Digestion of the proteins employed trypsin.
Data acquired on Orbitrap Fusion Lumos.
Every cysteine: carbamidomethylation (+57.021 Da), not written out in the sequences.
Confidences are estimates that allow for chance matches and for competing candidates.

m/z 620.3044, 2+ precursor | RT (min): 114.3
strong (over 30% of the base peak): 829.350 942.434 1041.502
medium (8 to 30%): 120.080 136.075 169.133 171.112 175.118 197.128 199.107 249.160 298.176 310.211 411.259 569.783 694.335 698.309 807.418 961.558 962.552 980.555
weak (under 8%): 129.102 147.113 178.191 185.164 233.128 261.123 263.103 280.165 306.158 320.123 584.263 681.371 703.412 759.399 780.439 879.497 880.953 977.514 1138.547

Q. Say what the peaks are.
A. 942.434 y7, 829.350 y6, 1041.502 y8, 298.176 b3, 199.107 b2, 698.309 y5, 169.133 internal PV-CO, 120.080 imm(F), 197.128 internal PV, 171.112 a2, 175.118 y1, 411.259 b4, 569.783 y9(2+), 310.211 internal PVL, 280.165 b3-H2O, 584.263 y4, 306.158 y2, 1138.547 y9

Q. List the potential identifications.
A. TPVLMNFMMR
Chance of being right: 99%

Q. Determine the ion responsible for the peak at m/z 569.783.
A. For m/z 569.783, the assignment is y9(2+): the last 9 residues (PVLMNFMMR), charge 2+.

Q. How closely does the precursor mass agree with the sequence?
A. The m/z calculates to 620.3060, so the error is -2.5 ppm.

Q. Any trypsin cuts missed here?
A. It has none.

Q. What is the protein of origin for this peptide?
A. Growth hormone-inducible transmembrane protein (GHITM, Q9H3K2), residues 148 to 157.